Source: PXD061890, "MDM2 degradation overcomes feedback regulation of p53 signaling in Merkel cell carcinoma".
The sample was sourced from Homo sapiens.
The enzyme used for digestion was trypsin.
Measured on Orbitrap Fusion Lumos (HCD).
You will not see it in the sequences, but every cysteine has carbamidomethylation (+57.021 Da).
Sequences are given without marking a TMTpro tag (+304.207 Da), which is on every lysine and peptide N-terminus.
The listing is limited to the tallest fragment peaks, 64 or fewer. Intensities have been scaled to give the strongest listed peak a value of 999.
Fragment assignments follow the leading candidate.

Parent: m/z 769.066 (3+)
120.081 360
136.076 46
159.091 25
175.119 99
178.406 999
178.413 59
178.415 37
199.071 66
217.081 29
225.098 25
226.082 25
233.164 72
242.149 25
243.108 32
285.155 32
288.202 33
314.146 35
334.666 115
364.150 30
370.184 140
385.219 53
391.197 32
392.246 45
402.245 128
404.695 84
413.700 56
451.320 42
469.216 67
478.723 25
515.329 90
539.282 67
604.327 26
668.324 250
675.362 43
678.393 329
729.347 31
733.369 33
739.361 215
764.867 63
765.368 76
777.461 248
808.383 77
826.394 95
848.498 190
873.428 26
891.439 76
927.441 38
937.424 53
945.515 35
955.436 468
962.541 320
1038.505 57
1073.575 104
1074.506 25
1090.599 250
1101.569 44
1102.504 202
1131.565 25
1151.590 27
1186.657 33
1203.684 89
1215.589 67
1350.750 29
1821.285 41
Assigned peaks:
mz,ion
175.119,y1
288.202,y2
402.245,y3
515.329,y4
678.393,y5
777.461,y6
848.498,y7
962.541,y8
1090.599,y9
1203.684,y10
1350.750,y11
392.246,b1
539.282,b2
668.324,b3
739.361,b4
826.394,b5
955.436,b6
1102.504,b7
1215.589,b8
385.219,y3-NH3
945.515,y8-NH3
1073.575,y9-NH3
1186.657,y10-NH3
604.327,b3-CH4SO
675.362,b4-CH4SO
808.383,b5-H2O
891.439,b6-CH4SO
937.424,b6-H2O
1038.505,b7-CH4SO
1151.590,b8-CH4SO
927.441,a6
1074.506,a7
199.071,internal SE-H2O
217.081,internal SE
242.149,internal LQ
243.108,internal QN
285.155,internal NAV
314.146,internal QNA
364.150,internal SEF
391.197,internal YIN
120.081,immonium F
136.076,immonium Y
Possible identities:
* SM(ox)EASEFLQNAVYINLR - confident
Molecular formula: C95[13C]7H162N24[15N]2O32S | Calculated mass: 2304.1745 Da | Intensity explained: 68% | Bond coverage: 16 of 16 | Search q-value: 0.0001 | Taxon: Homo sapiens | Residues the ladder does not order: none